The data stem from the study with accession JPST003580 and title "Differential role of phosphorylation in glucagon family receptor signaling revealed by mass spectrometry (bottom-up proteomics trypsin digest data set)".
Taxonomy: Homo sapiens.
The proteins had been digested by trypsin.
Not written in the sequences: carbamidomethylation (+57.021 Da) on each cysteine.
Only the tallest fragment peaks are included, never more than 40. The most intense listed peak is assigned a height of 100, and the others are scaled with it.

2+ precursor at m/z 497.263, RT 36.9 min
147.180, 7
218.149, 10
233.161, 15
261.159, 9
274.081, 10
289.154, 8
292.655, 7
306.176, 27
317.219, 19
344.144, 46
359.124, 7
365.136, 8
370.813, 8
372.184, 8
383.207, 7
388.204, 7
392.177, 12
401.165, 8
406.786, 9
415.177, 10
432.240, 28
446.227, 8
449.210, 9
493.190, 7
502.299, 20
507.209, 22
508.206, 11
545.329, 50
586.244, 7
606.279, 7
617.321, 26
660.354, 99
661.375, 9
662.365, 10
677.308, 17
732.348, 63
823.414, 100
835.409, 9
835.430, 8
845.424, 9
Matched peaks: -
Rank 1: unknown
Neutral mass: 992.511 Da